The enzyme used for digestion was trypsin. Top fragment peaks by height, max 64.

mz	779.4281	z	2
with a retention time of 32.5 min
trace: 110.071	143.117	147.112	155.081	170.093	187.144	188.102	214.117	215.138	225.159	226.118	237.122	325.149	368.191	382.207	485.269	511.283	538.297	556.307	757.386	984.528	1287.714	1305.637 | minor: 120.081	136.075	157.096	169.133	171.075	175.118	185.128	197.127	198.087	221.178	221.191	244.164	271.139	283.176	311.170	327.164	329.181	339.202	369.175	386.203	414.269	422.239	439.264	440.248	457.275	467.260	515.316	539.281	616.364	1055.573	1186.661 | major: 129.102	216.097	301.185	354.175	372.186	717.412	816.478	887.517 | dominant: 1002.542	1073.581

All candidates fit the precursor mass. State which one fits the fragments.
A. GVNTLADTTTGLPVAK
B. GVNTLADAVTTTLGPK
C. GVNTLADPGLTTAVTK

Result: B, GVNTLADAVTTTLGPK. b and y ions matched in the spectrum: 12 for A, 18 for B and 11 for C.

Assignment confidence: 99%
Ions assigned:
147.112,y1+ +K
244.164,y2+ +P
301.185,y3+ +G
414.269,y4+ +L
515.316,y5+ +T
616.364,y6+ +T
717.412,y7+ +T
816.478,y8+ +V
887.517,y9+ +A
1002.542,y10+ +D
1073.581,y11+ +A
1186.661,y12+ +L
1287.714,y13+ +T
157.096,b2+ +GV
271.139,b3+ +N
372.186,b4+ +T
485.269,b5+ +L
556.307,b6+ +A
283.176,y3-H2O+
984.528,y10-H2O+
1055.573,y11-H2O+
354.175,b4-H2O+
467.260,b5-H2O+
538.297,b6-H2O+
539.281,b6-NH3+
129.102,a2+
457.275,a5+
155.081,int(GP)
185.128,int(LA)
187.144,int(TL-CO)
188.102,int(NT-CO)
197.127,int(TL-H2O)
198.087,int(NT-H2O)
214.117,int(VN)
215.138,int(TL)
216.097,int(NT)
311.170,int(NTL-H2O)
329.181,int(NTL)